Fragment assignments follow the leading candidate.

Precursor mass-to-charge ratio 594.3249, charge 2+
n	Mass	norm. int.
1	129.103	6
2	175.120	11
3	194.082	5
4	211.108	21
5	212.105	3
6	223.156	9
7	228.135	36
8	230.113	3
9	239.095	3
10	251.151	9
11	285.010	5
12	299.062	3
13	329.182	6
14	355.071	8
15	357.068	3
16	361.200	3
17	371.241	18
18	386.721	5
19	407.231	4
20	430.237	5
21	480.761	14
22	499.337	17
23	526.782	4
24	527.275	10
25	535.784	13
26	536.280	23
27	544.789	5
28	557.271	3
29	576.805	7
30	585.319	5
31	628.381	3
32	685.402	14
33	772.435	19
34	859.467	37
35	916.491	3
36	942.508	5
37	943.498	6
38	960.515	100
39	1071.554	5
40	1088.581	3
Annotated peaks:
175.120 y1
211.108 b2-NH3
212.105 QT-H2O internal
228.135 b2
230.113 QT internal
329.182 b3
371.241 y3
386.721 y7 2+
430.237 y8 2+
480.761 y9 2+
499.337 y4
535.784 y10-H2O 2+
536.280 y10-NH3 2+
544.789 y10 2+
585.319 parent-H2O 2+
628.381 y5
685.402 y6
772.435 y7
859.467 y8
942.508 y9-H2O
960.515 y9
1071.554 y10-NH3
1088.581 y10
Leading candidate: VQTSSGEKPVR
Posterior probability: 99%
Close rivals: none
Modifications: none | Formula: C49H86N16O18 | Error: +3.9 ppm | Share of listed intensity explained: 80% | Bond coverage: 9 of 10 | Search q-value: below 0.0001 | Neutral mass: 1186.635 Da | Stretches of unproven order: P9-V10

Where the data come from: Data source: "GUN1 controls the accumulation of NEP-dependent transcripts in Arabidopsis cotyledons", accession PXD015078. The sample originates from Arabidopsis thaliana. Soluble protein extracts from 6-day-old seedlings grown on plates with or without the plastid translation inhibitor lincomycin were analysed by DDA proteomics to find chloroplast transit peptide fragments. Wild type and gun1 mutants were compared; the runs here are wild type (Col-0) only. Experimental condition: strain: Col-0; genotype: wild type; material: seedlings (cotyledons); treatment: none (no lincomycin); time: 6 days after sowing; extract: soluble protein fraction. The protein sample was treated with trypsin for digestion. These spectra were measured on Q Exactive.